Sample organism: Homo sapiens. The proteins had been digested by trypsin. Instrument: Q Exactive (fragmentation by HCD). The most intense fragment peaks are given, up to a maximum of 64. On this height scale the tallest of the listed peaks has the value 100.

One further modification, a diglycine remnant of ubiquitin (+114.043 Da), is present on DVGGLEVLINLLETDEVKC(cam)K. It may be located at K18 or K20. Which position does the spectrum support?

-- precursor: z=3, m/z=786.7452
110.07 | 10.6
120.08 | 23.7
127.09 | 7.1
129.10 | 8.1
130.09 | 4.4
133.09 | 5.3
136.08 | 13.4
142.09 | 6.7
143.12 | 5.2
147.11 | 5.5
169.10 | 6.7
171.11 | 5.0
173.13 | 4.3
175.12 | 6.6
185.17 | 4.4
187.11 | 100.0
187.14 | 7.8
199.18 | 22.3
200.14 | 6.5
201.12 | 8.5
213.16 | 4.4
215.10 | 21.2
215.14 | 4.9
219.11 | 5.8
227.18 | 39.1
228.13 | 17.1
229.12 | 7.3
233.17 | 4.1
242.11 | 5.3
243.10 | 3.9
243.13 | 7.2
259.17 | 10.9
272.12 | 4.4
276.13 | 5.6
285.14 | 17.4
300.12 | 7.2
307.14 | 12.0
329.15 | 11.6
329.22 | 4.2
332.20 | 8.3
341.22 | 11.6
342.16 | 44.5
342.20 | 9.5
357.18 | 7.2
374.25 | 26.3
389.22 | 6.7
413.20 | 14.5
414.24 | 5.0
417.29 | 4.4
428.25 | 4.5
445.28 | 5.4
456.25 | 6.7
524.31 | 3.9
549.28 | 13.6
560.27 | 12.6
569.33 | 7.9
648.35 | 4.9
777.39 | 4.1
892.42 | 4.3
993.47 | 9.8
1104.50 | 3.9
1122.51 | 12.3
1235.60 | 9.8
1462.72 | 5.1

It is K18, and not K20, that fits y1 at 147.11 and y2 at 307.14. The modified residue is K18: DVGGLEVLINLLETDEVK(gg)C(cam)K.

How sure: 0.99
Identified fragments: {"187.11": "a2", "215.10": "b2", "228.13": "GGL internal", "549.28": "y3", "1122.51": "y8", "307.14": "y2", "341.22": "LIN internal", "329.15": "b4", "1235.60": "y9", "993.47": "y7", "342.20": "LEV internal", "129.10": "y1-H2O", "357.18": "GGLE internal", "147.11": "y1", "1462.72": "y11", "648.35": "y4", "130.09": "y1-NH3", "272.12": "b3", "892.42": "y6", "777.39": "y5", "1104.50": "y8-H2O"}